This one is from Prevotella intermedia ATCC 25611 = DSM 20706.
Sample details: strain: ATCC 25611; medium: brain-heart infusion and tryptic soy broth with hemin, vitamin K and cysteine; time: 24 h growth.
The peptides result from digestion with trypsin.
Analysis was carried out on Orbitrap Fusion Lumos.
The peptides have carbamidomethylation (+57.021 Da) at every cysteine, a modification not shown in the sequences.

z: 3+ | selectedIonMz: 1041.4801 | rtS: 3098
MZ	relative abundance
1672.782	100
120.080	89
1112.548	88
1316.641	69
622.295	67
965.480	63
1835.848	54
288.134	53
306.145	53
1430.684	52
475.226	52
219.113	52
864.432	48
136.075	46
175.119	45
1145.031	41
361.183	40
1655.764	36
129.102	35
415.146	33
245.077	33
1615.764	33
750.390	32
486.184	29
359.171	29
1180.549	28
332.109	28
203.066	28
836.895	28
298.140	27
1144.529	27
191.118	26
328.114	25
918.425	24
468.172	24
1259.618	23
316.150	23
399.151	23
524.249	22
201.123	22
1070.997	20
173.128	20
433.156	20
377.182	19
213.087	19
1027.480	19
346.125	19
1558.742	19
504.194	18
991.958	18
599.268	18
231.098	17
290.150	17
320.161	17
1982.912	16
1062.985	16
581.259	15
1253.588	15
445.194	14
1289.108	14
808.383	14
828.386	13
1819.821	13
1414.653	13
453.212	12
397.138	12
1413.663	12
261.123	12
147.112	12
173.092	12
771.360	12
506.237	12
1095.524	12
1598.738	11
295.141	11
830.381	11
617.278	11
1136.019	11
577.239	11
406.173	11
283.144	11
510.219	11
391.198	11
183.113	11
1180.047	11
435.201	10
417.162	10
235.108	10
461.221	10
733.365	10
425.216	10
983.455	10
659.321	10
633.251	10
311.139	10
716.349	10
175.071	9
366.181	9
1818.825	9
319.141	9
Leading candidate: LSDETAFAFSAFYGGQNGFFTNKFNGER (prob. 99%)
Modified residues: none | Elemental formula: C143H196N36O44 | Theoretical neutral mass: 3121.4206 Da | Bond coverage: 25 of 27 | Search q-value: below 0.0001 | Order not shown by the fragments: L1-S2, G26-E27
Ions assigned: immonium F 120.080, immonium Y 136.075, internal TA 173.092, a2 173.128, internal SD-CO 175.071, y1 175.119, b2-H2O 183.113, internal AF-CO 191.118, b2 201.123, internal SD 203.066, internal ET-H2O 213.087, internal AF 219.113, internal ET 231.098, internal FS 235.108, internal DE 245.077, internal FY-CO 283.144, internal AFS-H2O 288.134, internal AFA 290.150, b3-H2O 298.140, internal AFS 306.145, internal FY 311.139, b3 316.150, internal NGF 319.141, internal TAF 320.161, internal DET-H2O 328.114, internal SDE 332.109, internal DET 346.125, y3 361.183, internal FAF 366.181, internal AFSA 377.182, internal TAFA 391.198, internal YGGQ 406.173, internal DETA 417.162, internal SDET 433.156, b4 445.194, internal FAFS 453.212, y4 475.226, b6-H2O 599.268, b6 617.278, y5 622.295, y6-NH3 733.365, y6 750.390, y13-NH3^2+ 771.360, y14^2+ 808.383, y15-NH3^2+ 828.386, y15^2+ 836.895, y7 864.432, y16^2+ 918.425, y8 965.480, y17-NH3^2+ 983.455, y17^2+ 991.958, y18^2+ 1027.480, y19^2+ 1070.997, y9-NH3 1095.524, y9 1112.548, y20-NH3^2+ 1136.019, y20^2+ 1144.529, y20^2+ isotope 1145.031, y21^2+ 1180.047, y21^2+ isotope 1180.549, y22^2+ 1253.588, y10 1259.618, y23^2+ 1289.108, y11 1316.641, y12-NH3 1413.663, y12 1430.684, y13 1558.742, y14-NH3 1598.738, y14 1615.764, y15-NH3 1655.764, y15 1672.782, y16-NH3 1818.825, y16-NH3 isotope 1819.821, y16 1835.848, y17 1982.912